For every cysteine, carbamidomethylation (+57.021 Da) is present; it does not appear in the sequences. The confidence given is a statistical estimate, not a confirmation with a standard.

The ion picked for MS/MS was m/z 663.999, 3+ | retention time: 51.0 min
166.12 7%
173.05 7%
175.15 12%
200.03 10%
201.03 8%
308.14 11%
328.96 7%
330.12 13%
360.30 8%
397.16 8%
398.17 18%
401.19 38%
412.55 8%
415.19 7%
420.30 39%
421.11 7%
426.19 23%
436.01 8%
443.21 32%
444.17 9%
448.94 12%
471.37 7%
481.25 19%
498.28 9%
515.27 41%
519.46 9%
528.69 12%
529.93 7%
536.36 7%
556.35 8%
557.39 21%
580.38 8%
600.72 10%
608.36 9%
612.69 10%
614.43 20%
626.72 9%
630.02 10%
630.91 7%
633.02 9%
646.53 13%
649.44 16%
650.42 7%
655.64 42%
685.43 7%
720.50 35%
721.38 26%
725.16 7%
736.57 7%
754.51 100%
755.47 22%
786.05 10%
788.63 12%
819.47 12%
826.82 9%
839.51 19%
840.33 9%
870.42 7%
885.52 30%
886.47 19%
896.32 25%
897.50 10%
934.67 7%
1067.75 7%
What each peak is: 515.27 -> y4, 420.30 -> y7(2+), 401.19 -> y3, 720.50 -> b7, 896.32 -> y8, 614.43 -> y5, 839.51 -> y7, 649.44 -> b6, 448.94 -> y8(2+), 819.47 -> b8, 528.69 -> y9(2+), 175.15 -> y1, 308.14 -> b3, 897.50 -> y8 M+1, 498.28 -> y4-NH3, 840.33 -> y7 M+1, 934.67 -> b9, 650.42 -> b6 M+1, 536.36 -> b5
Possible peptides:
1. VHAIDIAVDCGPQVNPER (confidence 0.99)
Modifications: only the fixed ones; Molecular formula: C84H136N26O28S; Calculated monoisotopic mass: 1988.9738 Da; Explained intensity: 35%; Bond coverage: 12 of 17; Neutral mass: 1988.975 Da; Residues the ladder does not order: V1-A3, I4-D5, P12-Q13, P16-E17

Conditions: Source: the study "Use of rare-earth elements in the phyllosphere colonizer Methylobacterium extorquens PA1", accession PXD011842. The sample material stems from Methylorubrum extorquens PA1. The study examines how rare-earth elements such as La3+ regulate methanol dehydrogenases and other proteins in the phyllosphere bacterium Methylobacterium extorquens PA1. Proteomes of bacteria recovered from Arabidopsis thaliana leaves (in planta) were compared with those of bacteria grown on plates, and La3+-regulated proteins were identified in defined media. Experimental condition: strain: PA1; material: bacterial cells; setting: in planta (Arabidopsis thaliana phyllosphere). The protease used was trypsin. Which instrument and fragmentation? Orbitrap Fusion and HCD. Expect fragment mass errors of up to 0.5 m/z.